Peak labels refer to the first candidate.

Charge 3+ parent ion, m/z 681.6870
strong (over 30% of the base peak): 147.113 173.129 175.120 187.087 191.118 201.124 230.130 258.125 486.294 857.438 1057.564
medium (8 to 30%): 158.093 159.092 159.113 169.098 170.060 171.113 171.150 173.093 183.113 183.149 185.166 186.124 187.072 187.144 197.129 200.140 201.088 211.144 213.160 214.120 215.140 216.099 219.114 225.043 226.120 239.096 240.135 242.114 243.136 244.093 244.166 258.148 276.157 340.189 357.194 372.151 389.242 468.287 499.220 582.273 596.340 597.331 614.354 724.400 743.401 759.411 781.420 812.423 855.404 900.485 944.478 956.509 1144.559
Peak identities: y1 (147.113); y2 (276.157); y3 (389.242); y4 (486.294); y5 (614.354); y6 (743.401); y7 (857.438); y8 (956.509); y9 (1057.564); b2 (258.125); b3 (357.194); y2-H2O (258.148); y4-H2O (468.287); y5-H2O (596.340); y5-NH3 (597.331); b9-H2O (855.404); a2 (230.130); PLE internal (340.189); NEQ internal (372.151); immonium W (159.092)
Best hit: AWVTGTAGEITVNEQPLEK
Confidence: 99%
Other contenders: none found
Mods: none | Formula: C90H143N23O31 | Monoisotopic mass: 2042.0320 Da | Error: +3.5 ppm | Bonds covered: 11 of 18 | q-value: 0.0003 | Protein's organism: Nitrospira moscoviensis | Observed mass: 2042.039 Da

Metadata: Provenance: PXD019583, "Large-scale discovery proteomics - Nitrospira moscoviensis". The sample was prepared from Nitrospira moscoviensis. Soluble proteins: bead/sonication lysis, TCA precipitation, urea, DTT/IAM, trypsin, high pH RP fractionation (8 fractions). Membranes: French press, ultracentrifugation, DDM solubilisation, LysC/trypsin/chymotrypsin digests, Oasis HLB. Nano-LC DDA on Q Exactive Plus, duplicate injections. The sample: strain: M-1; genome: NZ_CP011801.1; material: cells; medium: NOB mineral salts medium with nitrite; setting: membrane bioreactor, steady state; extract: membrane protein fraction (DDM solubilised). Proteolysis: trypsin.